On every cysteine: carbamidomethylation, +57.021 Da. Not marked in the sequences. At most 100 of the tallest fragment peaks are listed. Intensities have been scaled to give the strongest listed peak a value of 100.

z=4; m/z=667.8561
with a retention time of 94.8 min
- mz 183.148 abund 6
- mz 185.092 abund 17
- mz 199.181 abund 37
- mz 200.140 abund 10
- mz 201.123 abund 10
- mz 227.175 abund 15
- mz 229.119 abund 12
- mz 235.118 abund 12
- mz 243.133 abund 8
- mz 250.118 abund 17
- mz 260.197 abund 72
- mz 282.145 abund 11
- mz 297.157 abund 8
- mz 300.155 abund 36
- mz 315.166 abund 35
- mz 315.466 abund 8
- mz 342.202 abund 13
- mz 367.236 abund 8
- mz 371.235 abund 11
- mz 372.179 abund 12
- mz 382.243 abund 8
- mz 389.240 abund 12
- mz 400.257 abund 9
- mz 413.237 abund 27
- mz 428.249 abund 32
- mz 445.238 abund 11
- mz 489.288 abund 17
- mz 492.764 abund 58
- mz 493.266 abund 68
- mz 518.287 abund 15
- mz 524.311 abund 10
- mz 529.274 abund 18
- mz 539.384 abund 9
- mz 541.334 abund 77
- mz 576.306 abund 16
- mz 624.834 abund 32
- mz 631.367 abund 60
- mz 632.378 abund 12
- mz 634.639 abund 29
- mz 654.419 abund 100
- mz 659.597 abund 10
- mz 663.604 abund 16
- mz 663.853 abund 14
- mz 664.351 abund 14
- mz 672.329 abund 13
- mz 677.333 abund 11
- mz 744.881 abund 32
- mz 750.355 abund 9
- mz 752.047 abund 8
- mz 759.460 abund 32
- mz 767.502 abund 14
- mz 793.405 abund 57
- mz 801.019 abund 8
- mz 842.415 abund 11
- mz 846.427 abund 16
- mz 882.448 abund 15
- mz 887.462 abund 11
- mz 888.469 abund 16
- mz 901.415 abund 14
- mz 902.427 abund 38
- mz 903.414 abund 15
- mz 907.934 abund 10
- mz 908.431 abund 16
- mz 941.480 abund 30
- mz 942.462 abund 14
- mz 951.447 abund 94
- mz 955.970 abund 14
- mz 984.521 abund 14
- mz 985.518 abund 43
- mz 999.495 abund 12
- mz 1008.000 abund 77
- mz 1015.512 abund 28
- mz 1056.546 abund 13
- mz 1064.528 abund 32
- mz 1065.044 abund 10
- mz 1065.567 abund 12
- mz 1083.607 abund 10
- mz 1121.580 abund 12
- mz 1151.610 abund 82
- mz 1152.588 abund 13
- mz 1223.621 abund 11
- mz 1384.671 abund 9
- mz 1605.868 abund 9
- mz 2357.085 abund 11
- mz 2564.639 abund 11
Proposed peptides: {"KADLLIISDNPHQMDAFKLEEIK": 0.99}
Elemental formula: C119H194N30O37S; Explained intensity: 60%; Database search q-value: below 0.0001; Measured neutral mass: 2667.395 Da
Peak identities: 199.18 (internal-LL-CO) | 200.14 (b2) | 201.12 (internal-IS) | 227.18 (internal-LL) | 229.12 (internal-DL) | 235.12 (internal-PH) | 243.13 (internal-LE) | 260.20 (y2) | 297.16 (b3-H2O) | 300.16 (internal-ADL) | 315.17 (b3) | 342.20 (internal-DLL) | 371.24 (y3-H2O) | 372.18 (internal-LEE) | 389.24 (y3) | 400.26 (a4) | 413.24 (internal-ADLL) | 428.25 (b4) | 489.29 (y8²⁺) | 518.29 (y4) | 524.31 (b5-NH3) | 529.27 (y13³⁺) | 541.33 (b5) | 631.37 (y5) | 634.64 (y16³⁺) | 654.42 (b6) | 663.60 (precursor-NH3⁴⁺) | 663.85 (precursor-NH3⁴⁺ isotope) | 672.33 (y17³⁺) | 744.88 (y12²⁺) | 759.46 (y6) | 767.50 (b7) | 793.41 (y13²⁺) | 846.43 (b15²⁺) | 907.93 (y15²⁺) | 908.43 (y15²⁺ isotope) | 942.46 (y16-H2O²⁺) | 951.45 (y16²⁺) | 999.50 (y17-NH3²⁺) | 1008.00 (y17²⁺) | 1064.53 (y18²⁺) | 1083.61 (b10) | 1223.62 (y10)

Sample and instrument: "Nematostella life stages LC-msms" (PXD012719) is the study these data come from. Species of origin: Nematostella vectensis. Enzyme: trypsin. The instrument in this experiment was Q Exactive; ions were fragmented by HCD.